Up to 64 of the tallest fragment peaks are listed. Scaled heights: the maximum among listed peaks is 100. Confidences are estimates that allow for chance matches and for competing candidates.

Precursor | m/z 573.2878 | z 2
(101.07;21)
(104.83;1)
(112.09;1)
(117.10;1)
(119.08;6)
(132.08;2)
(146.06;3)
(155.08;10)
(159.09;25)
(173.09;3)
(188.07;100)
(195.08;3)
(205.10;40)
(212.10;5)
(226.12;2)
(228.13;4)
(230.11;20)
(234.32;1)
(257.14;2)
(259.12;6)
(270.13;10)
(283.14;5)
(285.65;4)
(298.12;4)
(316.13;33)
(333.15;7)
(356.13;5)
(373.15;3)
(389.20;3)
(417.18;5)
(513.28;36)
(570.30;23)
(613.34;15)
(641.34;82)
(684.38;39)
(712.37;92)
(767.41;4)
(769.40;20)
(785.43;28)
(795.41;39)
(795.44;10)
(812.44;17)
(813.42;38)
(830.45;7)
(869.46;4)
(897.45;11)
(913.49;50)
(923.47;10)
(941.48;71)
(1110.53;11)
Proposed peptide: RLQDGAATQW
How sure: very strong
Chemical formula: C49H76N16O16
Precursor mass error: -1.3 ppm
Intensity explained: 74%
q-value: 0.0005
Termini: one end was not made by the enzyme
Fragment annotation: b7 712.37, b6 641.34, b9 941.48, a9 913.49, y1 205.10, a7 684.38, b8-H2O 795.41, b8 813.42, b4 513.28, y2-NH3 316.13, a8 785.43, imm W 159.09, b5 570.30, imm Q 101.07, internal TQ 230.11, a6 613.34, internal AT-H2O 155.08, b9-H2O 923.47, y2 333.15, internal TQ-H2O 212.10, y3-NH3 417.18, b5^2 285.65, internal AT 173.09, imm R-NH3 112.09

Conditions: The sample comes from Acipenser baerii. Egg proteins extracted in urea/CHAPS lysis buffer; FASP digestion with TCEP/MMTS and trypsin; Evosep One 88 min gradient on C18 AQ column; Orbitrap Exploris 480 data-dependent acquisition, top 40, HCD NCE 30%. Proteolytic enzyme: trypsin. The instrument used was Orbitrap Exploris 480.